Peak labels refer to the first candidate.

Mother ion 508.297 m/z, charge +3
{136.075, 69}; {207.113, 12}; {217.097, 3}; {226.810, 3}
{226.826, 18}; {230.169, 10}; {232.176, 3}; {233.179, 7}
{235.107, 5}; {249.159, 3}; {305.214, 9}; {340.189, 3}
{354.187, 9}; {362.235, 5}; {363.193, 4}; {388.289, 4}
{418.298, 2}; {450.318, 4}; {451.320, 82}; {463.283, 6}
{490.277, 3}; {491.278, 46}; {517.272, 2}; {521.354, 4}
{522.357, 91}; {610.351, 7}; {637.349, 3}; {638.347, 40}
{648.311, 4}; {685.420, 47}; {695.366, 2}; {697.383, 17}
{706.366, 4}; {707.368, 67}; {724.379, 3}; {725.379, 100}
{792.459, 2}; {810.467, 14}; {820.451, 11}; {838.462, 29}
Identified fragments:
- 725.379: b4
- 522.357: y2
- 451.320: y1
- 136.075: Y immonium
- 707.368: b4-18
- 685.420: y3
- 491.278: b2
- 638.347: b3
- 838.462: b5
- 697.383: a4
- 810.467: a5
- 207.113: internal FS-28
- 820.451: b5-18
- 305.214: whole tag
- 610.351: a3
- 463.283: a2
- 362.235: b1
- 235.107: internal FS
- 217.097: internal FS-18
Proposed peptide: [TMTpro]-GEFSIYAK[TMTpro] 99%
Modified residues: a TMTpro tag on the N-terminus and a TMTpro tag on K8
From protein: Lysine--tRNA ligase (lysS, Q6MKP9)
Protein positions: 136-143
Order taken from the database: none

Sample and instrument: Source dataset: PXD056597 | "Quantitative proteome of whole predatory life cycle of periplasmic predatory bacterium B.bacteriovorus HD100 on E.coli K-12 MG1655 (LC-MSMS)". Sample source (organism): Bdellovibrio bacteriovorus HD100. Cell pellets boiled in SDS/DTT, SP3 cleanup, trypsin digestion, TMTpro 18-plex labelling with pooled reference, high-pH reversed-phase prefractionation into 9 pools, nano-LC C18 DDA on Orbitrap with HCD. Sample conditions: strain: HD100 and K-12 MG1655; material: cell pellet; genotype: wild type; medium: Ca/HEPES buffer. Protein cleavage by trypsin. The measurements were made on Orbitrap Fusion Lumos.